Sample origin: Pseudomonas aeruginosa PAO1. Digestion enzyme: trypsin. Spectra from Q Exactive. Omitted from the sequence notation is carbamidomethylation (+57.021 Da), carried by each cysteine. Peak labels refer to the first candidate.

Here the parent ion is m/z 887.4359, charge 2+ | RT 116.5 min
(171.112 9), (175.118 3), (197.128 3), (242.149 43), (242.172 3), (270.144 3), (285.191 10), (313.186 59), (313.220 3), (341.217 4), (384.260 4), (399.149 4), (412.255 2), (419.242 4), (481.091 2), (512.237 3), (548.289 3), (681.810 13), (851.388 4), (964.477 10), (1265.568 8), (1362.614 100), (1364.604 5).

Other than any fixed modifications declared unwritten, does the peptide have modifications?
No, there is none to report.

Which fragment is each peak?
y12 1362.61, b4 313.19, b3 242.15, y12++ 681.81, a4 285.19, y8 964.48, b2 171.11, y11 1265.57, y7 851.39, internal PGED 399.15, internal VAAV 341.22, a5 384.26, y3 419.24, y1 175.12, internal VP 197.13, y4 548.29, b5 412.26

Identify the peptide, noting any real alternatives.
AVAAVPGEDLSSEEMIR - 0.99

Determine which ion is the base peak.
The annotation at m/z 1362.614 is y12, which stands for the last 12 residues (PGEDLSSEEMIR), charge 1+.

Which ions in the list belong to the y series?
y1, y3, y4, y7, y8, y11 and y12.

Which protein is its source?
Holliday junction branch migration complex subunit RuvA (ruvA, Q51425), residues 178 to 194.

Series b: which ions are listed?
b2, b3, b4 and b5.